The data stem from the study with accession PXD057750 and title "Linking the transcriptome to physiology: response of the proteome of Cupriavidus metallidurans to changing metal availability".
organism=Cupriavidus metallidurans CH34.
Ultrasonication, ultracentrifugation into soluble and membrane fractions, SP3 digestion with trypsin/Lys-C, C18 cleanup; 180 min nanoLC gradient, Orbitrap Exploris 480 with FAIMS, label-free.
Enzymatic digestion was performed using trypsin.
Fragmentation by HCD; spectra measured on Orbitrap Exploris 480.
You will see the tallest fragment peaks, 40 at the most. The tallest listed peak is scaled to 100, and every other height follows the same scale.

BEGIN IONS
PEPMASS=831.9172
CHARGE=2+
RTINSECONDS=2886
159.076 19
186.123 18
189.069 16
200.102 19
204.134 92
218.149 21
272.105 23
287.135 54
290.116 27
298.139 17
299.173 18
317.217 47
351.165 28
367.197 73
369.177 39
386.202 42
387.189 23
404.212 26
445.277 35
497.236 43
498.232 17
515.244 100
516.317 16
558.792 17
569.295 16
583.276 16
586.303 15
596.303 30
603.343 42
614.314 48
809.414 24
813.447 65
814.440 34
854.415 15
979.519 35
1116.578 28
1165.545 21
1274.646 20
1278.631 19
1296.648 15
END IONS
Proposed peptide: MGTVGTHGINQSLYGK
Confidence: very high
Other candidates: nothing close
Modified residues: none
Chemical formula: C71H115N21O23S
Explained intensity: 35%
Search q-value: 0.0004
Cleavage: one end was not made by the enzyme
Labelled peaks:
186.123 y2-H2O
189.069 b2
204.134 y2
272.105 b3-H2O
290.116 b3
367.197 y3
558.792 y10²⁺
583.276 b12-H2O²⁺
809.414 y7
854.415 b9
979.519 y9
1116.578 y10
1165.545 b12-H2O
1274.646 y12
1278.631 b13-H2O